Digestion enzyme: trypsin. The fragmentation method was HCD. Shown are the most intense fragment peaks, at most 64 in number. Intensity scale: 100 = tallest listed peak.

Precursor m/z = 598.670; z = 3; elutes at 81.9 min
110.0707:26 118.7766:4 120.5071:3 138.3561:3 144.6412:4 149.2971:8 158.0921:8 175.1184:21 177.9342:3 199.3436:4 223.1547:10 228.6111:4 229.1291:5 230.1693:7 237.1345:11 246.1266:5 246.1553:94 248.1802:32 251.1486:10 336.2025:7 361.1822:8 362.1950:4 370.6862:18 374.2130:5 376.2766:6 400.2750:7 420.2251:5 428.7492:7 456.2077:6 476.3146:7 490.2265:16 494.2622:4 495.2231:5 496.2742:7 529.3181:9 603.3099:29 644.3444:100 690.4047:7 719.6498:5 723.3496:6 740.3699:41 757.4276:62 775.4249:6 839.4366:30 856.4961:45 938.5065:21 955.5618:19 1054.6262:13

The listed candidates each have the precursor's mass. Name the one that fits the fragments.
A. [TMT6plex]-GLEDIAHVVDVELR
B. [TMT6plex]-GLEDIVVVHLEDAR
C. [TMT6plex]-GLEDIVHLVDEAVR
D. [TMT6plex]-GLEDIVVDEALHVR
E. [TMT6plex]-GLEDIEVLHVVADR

B

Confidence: firm, 99%
Fragment ions: 110.0707 -> immonium H, 158.0921 -> y1-NH3, 175.1184 -> y1, 223.1547 -> int. HL-CO, 229.1291 -> y2-NH3, 230.1693 -> cleaved tag, 237.1345 -> int. VH, 246.1553 -> y2, 251.1486 -> int. HL, 336.2025 -> int. VVH, 361.1822 -> y3, 370.6862 -> y6^2+, 400.2750 -> b2, 420.2251 -> y7^2+, 490.2265 -> y4, 529.3181 -> b3, 603.3099 -> y5, 644.3444 -> b4, 740.3699 -> y6, 757.4276 -> b5, 839.4366 -> y7, 856.4961 -> b6, 938.5065 -> y8, 955.5618 -> b7, 1054.6262 -> b8